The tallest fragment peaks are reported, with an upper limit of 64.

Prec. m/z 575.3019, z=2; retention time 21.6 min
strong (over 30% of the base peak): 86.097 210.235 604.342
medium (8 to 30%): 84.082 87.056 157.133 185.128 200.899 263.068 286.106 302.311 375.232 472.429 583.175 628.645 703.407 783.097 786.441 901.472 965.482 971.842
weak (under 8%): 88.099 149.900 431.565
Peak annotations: 375.232 -> y3 +LSR, 604.342 -> y5 +TQ, 703.407 -> y6 +V, 965.482 -> y8 +DM[Oxidation], 185.128 -> b2 +LA, 786.441 -> y7-CH4SO, 901.472 -> y8-CH4SO, 157.133 -> a2, 263.068 -> int DM[Oxidation], 86.097 -> Imm-L/I
Likeliest peptide: LADM[Oxidation]VTQLSR (prob. 0.90)
Modifications: oxidation on M4
Molecular formula: C47H84N14O17S
Monoisotopic mass: 1148.5860 Da
Explained intensity: 64%
Neutral mass: 1148.589 Da

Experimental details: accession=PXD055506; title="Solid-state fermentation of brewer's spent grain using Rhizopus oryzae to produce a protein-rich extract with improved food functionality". The study's record names Hordeum vulgare and Rhizopus arrhizus. Brewer's spent grain, a brewing side stream, was fermented in solid state with the edible fungus Rhizopus oryzae to make a protein-rich extract for food use. Proteomics characterised the protein composition of raw and fermented spent grain and of protein extracts made from fermented and non-fermented grain, including different fermentation times. Protease used: trypsin. For these measurements the instrument was Q Exactive HF and fragmentation was done by HCD.